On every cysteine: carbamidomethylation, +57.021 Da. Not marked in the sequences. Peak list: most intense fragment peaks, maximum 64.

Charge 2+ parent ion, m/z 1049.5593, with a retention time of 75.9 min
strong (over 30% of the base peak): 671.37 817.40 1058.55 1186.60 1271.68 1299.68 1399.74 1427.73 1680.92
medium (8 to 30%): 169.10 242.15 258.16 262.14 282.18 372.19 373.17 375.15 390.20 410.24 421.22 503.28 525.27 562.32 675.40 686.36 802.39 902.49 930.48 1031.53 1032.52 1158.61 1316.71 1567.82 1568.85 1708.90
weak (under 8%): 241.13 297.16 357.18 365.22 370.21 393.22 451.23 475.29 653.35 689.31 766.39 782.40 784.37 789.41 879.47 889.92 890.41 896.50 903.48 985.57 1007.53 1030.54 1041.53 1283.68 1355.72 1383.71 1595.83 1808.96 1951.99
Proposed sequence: TRYPPAMLQQLQPAIQDK [confident, 99%]
Modifications: none; Chemical formula: C93H152N26O27S; Intensity explained: 80%; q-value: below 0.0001; From protein: Aminopeptidase (g.39303, A0A1B6FHQ9)
Peak identities: a12 (1399.74), b12 (1427.73), y6 (671.37), a11 (1271.68), a15 (1680.92), b10 (1186.60), b11 (1299.68), b9 (1058.55), b7 (817.40), y3-NH3 (373.17), b8 (930.48), y4 (503.28), y3 (390.20), int PA (169.10), y3-H2O (372.19), y2 (262.14), a10 (1158.61), b6 (686.36), int PAIQD (525.27), int PAI (282.18), a8 (902.49), b2 (258.16), b15 (1708.90), b3 (421.22), int LQPA (410.24), int LQ (242.15), b14 (1595.83), b2-NH3 (241.13), y7-NH3 (782.40), a3 (393.22), b14-H2O(2+) (789.41), a9 (1030.54), int LQQ (370.21), y6-H2O (653.35), int QPA (297.16), int IQD (357.18), b17 (1951.99)

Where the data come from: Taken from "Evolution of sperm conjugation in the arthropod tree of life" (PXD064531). Cleavage enzyme: trypsin. For these measurements the instrument was Orbitrap Fusion Lumos.